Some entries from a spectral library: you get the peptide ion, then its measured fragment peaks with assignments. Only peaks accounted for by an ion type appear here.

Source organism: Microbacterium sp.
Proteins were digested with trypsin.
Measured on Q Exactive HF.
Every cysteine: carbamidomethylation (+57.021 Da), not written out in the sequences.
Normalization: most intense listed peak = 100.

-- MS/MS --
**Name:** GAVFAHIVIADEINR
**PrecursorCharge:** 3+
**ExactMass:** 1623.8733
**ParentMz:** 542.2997
mass/charge  height (%)   ion
120.08       100.0        immonium F
129.07       41.4         b2+
159.08       17.4         int AD-CO
175.12       79.2         y1+
187.07       10.5         int AD
223.16       12.8         int HI-CO
251.15       18.9         int HI
356.17       42.1         int FAH
402.25       20.8         y3+
531.29       49.4         y4+
646.32       57.2         y5+
696.38       17.3         b7+
717.35       62.3         y6+
795.45       22.6         b8+
830.44       48.4         y7+
929.51       38.1         y8+
1042.59      20.6         y9+
Confidence: 99%

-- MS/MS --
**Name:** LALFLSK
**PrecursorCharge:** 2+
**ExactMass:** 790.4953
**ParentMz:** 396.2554
mass/charge  height (%)   ion
86.10        100.0        immonium L/I
120.08       10.1         immonium F
129.10       10.3         y1-H2O+
147.11       9.7          y1+
157.13       26.8         a2+
185.13       15.4         b2+
233.17       3.1          int LF-CO
234.14       16.8         y2+
261.16       5.3          int LF
332.20       8.5          int ALF
347.23       7.8          y3+
494.30       8.8          y4+
607.38       13.9         y5+
678.42       4.7          y6+
Confidence: 99%

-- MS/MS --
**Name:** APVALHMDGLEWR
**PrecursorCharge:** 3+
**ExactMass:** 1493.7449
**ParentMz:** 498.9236
mass/charge  height (%)   ion
110.07       83.2         immonium H
112.09       13.5         immonium R-NH3
141.10       23.8         a2+
159.09       18.8         immonium W
169.10       17.7         b2+
175.12       100.0        y1+
268.17       14.8         b3+
361.20       21.5         y2+
660.36       23.6         y5+
906.42       43.3         y7+
Confidence: 99%

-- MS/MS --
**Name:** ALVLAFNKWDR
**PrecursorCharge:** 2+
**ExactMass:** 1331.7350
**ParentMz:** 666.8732
mass/charge  height (%)   ion
120.08       73.7         immonium F
157.13       52.8         a2+
175.12       56.4         y1+
185.13       100.0        b2+
284.20       16.4         b3+
718.36       15.6         y5+
865.43       19.3         y6+
936.47       53.0         y7+
1049.55      48.8         y8+
Confidence: 99%